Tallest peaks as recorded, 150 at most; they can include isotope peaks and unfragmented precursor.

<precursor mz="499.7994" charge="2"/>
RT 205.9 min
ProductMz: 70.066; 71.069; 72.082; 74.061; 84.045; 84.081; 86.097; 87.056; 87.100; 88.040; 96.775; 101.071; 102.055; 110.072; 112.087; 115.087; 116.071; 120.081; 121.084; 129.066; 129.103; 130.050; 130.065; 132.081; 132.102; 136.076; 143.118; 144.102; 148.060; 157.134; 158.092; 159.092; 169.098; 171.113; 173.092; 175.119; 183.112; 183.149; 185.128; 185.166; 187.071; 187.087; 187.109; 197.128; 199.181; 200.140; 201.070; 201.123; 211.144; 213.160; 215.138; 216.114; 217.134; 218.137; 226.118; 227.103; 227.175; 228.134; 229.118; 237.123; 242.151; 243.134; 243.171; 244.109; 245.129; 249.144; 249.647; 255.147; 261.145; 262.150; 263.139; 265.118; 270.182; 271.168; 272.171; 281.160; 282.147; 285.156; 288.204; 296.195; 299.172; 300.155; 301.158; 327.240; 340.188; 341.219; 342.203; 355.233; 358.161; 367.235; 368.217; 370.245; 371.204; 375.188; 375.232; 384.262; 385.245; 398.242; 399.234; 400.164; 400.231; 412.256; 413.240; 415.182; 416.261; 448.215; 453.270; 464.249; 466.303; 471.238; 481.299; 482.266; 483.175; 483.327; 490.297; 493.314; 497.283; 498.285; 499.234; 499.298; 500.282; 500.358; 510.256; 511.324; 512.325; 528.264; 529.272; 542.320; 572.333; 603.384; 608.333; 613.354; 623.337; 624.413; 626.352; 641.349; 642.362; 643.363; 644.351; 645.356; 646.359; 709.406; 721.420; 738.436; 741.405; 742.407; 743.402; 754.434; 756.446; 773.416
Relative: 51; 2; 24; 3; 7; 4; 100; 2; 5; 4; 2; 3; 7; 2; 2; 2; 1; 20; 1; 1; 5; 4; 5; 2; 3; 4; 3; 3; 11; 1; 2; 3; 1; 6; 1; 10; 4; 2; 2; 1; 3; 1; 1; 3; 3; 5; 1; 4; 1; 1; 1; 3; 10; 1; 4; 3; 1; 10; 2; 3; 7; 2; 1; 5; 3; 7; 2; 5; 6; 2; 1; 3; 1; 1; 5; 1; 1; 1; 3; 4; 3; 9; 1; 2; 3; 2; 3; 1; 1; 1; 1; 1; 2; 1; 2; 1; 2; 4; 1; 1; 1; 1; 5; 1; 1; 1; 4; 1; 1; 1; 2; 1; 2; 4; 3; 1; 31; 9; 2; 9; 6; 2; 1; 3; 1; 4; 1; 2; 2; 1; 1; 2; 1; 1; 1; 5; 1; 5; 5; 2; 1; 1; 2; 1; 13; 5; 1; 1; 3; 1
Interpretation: LGALGVLNLE
P(correct): 75%
Other candidates: LGAIGVINLE (prob. 15%)
Observed mass: 997.584 Da
Fragment ions (top candidate): 72.082 is immonium V | 84.045 is immonium E-H2O | 86.097 is immonium L/I | 87.056 is immonium N | 87.100 is immonium L/I isotope | 102.055 is immonium E | 130.050 is y1-H2O | 143.118 is a2 | 148.060 is y1 | 171.113 is b2 | 242.151 is b3 | 243.134 is y2-H2O | 261.145 is y2 | 262.150 is y2 isotope | 270.182 is internal LGV | 299.172 is internal GALG | 327.240 is a4 | 341.219 is internal LNL | 355.233 is b4 | 358.161 is y3-NH3 | 375.188 is y3 | 384.262 is a5 | 412.256 is b5 | 483.327 is a6 | 493.314 is b6-H2O | 511.324 is b6 | 512.325 is b6 isotope | 624.413 is b7 | 626.352 is y6-H2O | 721.420 is b8-NH3

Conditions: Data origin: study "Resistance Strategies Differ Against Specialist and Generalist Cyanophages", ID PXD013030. Sample details: organism: Synechococcus; treatment: cyanophage infection. The proteins underwent trypsin digestion. Acquired on Q Exactive with HCD.